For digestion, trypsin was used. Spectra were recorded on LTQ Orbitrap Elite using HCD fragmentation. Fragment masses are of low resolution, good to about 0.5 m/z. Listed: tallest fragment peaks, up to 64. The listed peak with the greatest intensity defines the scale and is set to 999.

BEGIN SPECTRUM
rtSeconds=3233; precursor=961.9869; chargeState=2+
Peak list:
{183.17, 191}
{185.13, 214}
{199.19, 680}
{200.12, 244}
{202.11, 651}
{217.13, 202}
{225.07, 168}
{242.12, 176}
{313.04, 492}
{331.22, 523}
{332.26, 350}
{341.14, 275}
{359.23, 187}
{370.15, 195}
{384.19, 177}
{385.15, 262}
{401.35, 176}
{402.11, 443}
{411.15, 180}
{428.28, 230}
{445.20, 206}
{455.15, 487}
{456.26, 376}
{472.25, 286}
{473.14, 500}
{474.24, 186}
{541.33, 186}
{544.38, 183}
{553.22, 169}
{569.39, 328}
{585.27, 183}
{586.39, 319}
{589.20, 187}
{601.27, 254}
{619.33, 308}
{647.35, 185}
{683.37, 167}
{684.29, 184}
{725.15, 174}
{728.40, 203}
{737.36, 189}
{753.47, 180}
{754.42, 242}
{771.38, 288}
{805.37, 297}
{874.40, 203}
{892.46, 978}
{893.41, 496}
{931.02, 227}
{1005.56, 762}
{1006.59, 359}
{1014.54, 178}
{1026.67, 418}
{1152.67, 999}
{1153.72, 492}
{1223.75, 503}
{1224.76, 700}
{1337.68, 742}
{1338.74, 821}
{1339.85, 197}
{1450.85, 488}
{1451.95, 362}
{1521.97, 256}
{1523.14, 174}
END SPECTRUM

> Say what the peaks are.
619.33 = y5 | 805.37 = y7 +SV | 892.46 = y8 +S | 1005.56 = y9 +I | 1152.67 = y10 +F | 1223.75 = y11 +A | 1337.68 = y12 +N | 1450.85 = y13 +L | 1521.97 = y14 +A | 202.11 = b2 +NS | 331.22 = b3 +E | 402.11 = b4 +A | 473.14 = b5 +A | 586.39 = b6 +L | 771.38 = b8 +NA | 242.12 = y2-H2O | 472.25 = y4-H2O | 601.27 = y5-H2O | 874.40 = y8-H2O | 185.13 = b2-NH3 | 313.04 = b3-H2O | 384.19 = b4-H2O | 385.15 = b4-NH3 | 455.15 = b5-H2O | 683.37 = b7-NH3 | 753.47 = b8-H2O | 754.42 = b8-NH3 | 1014.54 = b10-NH3 | 445.20 = a5 | 474.24 = b5 isotope | 893.41 = y8 isotope | 1006.59 = y9 isotope | 1153.72 = y10 isotope | 1451.95 = y13 isotope | 1523.14 = y14 isotope

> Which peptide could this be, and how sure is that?
NSEAALNAFISSVEETLK 99%

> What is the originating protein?
Histone family protein DNA-binding protein (Ccel_2424, B8I5L8, Ruminiclostridium cellulolyticum), residues 20 to 37.